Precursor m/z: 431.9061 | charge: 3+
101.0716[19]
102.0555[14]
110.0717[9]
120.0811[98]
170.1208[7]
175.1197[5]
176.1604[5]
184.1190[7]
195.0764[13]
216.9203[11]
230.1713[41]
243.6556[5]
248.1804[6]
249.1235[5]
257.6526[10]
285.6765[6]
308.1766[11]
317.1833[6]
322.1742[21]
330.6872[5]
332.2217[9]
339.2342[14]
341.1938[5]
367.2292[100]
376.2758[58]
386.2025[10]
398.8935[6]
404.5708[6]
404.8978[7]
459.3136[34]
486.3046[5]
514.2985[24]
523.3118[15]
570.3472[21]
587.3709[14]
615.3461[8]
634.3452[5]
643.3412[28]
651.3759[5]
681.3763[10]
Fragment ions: 376.2758 -> y(1) | 230.1713 -> tag ion | 459.3136 -> y(2)-CH4SO | 643.3412 -> y(3)-NH3 | 322.1742 -> y(3)-NH3^2 | 570.3472 -> b(4)-CH4SO | 523.3118 -> y(2) | 386.2025 -> b(5)^2 | 110.0717 -> immonium H | 330.6872 -> y(3)^2 | 634.3452 -> b(4)
Top candidate: (tmt)-M(ox)AVSHM(ox)K(tmt) (low)
Observed mass: 1292.696 Da

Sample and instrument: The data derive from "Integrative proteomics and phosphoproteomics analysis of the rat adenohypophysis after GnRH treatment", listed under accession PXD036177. Sample species: Rattus norvegicus. Experimental condition: material: adenohypophysis; multiplexed conditions: negative control and GnRH (gonadorelin) treated. The digestion used trypsin. Measured on Q Exactive HF (HCD).